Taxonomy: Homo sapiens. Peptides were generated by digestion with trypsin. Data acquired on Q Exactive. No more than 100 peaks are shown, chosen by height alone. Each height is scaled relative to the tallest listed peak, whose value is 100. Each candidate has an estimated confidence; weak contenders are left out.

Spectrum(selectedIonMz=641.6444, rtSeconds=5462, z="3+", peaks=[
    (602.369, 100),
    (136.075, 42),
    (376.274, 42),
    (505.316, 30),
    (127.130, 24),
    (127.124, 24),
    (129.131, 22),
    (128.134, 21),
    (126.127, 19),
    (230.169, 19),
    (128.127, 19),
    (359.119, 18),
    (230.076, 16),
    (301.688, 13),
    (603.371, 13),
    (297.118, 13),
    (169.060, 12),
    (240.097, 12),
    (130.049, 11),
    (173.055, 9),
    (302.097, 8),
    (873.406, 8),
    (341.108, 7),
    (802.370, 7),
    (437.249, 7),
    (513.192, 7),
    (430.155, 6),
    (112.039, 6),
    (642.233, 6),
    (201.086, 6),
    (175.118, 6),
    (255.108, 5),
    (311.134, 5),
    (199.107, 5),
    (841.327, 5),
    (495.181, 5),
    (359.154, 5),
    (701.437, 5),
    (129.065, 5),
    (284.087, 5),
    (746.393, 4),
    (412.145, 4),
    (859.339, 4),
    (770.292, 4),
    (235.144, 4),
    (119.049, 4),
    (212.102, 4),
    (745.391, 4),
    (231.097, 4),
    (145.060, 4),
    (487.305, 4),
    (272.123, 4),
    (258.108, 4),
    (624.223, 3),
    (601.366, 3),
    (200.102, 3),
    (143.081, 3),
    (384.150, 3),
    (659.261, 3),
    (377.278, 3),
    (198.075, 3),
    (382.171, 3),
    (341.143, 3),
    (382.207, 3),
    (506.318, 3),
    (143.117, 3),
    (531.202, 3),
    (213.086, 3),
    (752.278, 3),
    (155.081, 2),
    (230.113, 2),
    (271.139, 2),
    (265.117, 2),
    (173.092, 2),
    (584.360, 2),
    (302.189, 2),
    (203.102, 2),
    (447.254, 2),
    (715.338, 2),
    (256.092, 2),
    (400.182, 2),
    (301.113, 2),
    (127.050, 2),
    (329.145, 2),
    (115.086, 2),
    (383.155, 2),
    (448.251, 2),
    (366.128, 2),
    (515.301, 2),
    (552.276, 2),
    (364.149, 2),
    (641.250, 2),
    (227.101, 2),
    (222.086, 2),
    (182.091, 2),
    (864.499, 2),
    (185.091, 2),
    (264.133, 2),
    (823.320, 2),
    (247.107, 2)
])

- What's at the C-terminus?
  It is lysine (K).

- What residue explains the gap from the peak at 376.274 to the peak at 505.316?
  The gap comes to 129.042. The residue that fits is glutamate (E), residue mass 129.043.

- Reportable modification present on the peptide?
  Yes. Modification entry: acetylation on the N-terminus and a TMT 6/10/11-plex tag on K16.

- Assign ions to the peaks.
  internal AA-CO	115.09
reporter	126.13
reporter	127.12
reporter	127.13
reporter	128.13
reporter	128.13
internal GA	129.07
reporter	129.13
imm(Y)	136.08
internal AA	143.08
internal GD-CO	145.06
internal AT-H2O	155.08
b2-H2O	169.06
internal GD	173.06
internal AT	173.09
internal PE-CO	199.11
internal QA	200.10
internal AE	201.09
internal TE-CO	203.10
internal GAT-H2O	212.10
internal TE-H2O	213.09
internal PE	227.10
internal GDG	230.08
internal GAT	230.11
intact tag	230.17
internal TE	231.10
internal EQ-H2O	240.10
internal EQ	258.11
internal QAA	271.14
internal AAE	272.12
b3-H2O	284.09
internal GDGA	301.11
y3^2	301.69
b3	302.10
y3^2 iso1	302.19
internal EQA-H2O	311.13
internal EQA	329.15
b4-H2O	341.11
internal TEQ-H2O	341.14
b4	359.12
internal TEQ	359.15
internal AEY	364.15
y1	376.27
y1 iso1	377.28
internal EQAA	400.18
b5-H2O	412.15
b5	430.16
y2-H2O	487.31
y2	505.32
y2 iso1	506.32
b6-H2O	513.19
b6	531.20
y3-H2O	584.36
y3	602.37
y3 iso1	603.37
y4	701.44
b8-H2O	770.29
b9-H2O	841.33
b9	859.34
y5	864.50

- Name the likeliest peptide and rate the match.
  {"(+42.01)-SGDGATEQAAEYVPEK(+229.16)": "99%"}

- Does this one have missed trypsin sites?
  No missed cleavages.

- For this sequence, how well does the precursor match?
  Referenced to the computed m/z of 641.6442, the error is +0.3 ppm.

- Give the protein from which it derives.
  Cleavage stimulation factor subunit 3 (CSTF3, Q12996), residues 2 to 17.